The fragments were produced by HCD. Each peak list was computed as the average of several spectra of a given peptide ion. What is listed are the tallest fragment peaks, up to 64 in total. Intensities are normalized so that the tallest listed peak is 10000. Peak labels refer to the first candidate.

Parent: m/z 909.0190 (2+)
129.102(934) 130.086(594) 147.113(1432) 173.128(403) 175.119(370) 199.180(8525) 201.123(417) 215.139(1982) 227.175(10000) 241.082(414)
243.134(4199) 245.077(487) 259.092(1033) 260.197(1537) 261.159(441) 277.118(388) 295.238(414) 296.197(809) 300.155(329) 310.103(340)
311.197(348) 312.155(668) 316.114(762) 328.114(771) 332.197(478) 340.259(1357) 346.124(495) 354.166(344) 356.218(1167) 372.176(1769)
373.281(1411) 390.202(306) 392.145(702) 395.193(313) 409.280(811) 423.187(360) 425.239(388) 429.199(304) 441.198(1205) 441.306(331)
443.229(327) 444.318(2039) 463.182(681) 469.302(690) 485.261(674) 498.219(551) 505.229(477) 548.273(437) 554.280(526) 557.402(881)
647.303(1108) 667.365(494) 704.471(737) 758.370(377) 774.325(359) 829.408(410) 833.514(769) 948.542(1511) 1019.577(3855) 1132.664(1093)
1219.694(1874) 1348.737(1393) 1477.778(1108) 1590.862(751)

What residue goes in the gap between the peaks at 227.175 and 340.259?
The spacing comes out at 113.084. That corresponds to leucine or isoleucine (L/I), residue mass 113.084.

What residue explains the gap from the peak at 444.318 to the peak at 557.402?
The gap equals 113.084 and corresponds to leucine or isoleucine (L/I), which has a residue mass of 113.084.

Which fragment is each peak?
y1 +K 147.11 | y2 +L 260.20 | y3 +L 373.28 | y4 +A 444.32 | y5 +L 557.40 | y6 +F 704.47 | y7 +E 833.51 | y8 +D 948.54 | y9 +A 1019.58 | y10 +I 1132.66 | y11 +S 1219.69 | y12 +E 1348.74 | y13 +E 1477.78 | y14 +L 1590.86 | b2 +LL 227.18 | b3 +L 340.26 | b4 +E 469.30 | y1-H2O 129.10 | y1-NH3 130.09 | b6-H2O 667.37 | a2 199.18 | a4 441.31 | int(SI-CO) 173.13 | int(SI) 201.12 | int(LE-CO) 215.14 | int(EE-H2O) 241.08 | int(LE) 243.13 | int(DE) 245.08 | int(EE) 259.09 | int(FL) 261.16 | int(EF) 277.12 | int(IAD) 300.16 | int(ADE) 316.11 | int(EES-H2O) 328.11 | int(FLA) 332.20 | int(EES) 346.12 | int(LEE-H2O) 354.17 | int(LLE) 356.22 | int(LEE) 372.18 | int(EFL) 390.20 | int(DEF) 392.15 | int(IADE) 429.20 | int(ADEF) 463.18 | int(LLEE) 485.26 | int(DEFL) 505.23

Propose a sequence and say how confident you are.
LLLEESIADEFLALLK (prob. 99%)